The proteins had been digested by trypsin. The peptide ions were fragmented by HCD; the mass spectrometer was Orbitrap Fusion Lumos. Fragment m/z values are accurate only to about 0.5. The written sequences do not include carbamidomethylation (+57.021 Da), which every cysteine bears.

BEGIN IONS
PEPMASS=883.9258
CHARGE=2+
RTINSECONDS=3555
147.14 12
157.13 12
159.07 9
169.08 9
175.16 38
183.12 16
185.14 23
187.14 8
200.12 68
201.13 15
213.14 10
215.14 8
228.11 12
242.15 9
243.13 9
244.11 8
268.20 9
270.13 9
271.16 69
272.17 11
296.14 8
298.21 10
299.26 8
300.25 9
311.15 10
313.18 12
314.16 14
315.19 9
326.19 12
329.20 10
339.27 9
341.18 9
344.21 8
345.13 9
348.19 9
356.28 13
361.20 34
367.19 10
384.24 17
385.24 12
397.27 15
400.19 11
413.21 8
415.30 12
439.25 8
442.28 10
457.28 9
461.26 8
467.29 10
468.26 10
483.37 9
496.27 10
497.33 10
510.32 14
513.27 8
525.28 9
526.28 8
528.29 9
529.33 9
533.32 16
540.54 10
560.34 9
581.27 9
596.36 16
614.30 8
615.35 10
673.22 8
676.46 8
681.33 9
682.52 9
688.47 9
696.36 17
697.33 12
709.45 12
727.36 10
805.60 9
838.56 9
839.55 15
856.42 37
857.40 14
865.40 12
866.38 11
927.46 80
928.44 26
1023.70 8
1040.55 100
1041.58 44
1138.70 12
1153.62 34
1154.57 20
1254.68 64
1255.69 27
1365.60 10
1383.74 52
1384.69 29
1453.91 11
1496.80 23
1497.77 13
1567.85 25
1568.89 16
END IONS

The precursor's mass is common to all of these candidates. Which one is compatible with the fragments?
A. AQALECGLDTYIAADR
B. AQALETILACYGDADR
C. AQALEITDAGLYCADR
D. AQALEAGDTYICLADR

The answer is AQALETILACYGDADR, option B. Count of matched b and y ions: 11 for A, 18 for B, 12 for C and 11 for D.

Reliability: 99%
Fragment ions:
175.16: y1
183.12: b2-NH3
200.12: b2
271.16: b3
344.21: y3-NH3
356.28: a4
361.20: y3
367.19: b4-NH3
384.24: b4
496.27: b5-NH3
513.27: b5
533.32: y5
596.36: b6-H2O
614.30: b6
696.36: y6
709.45: b7-H2O
727.36: b7
856.42: y7
857.40: y7 isotope
927.46: y8
928.44: y8 isotope
1040.55: y9
1041.58: y9 isotope
1153.62: y10
1154.57: y10 isotope
1254.68: y11
1255.69: y11 isotope
1383.74: y12
1384.69: y12 isotope
1496.80: y13
1497.77: y13 isotope
1567.85: y14
1568.89: y14 isotope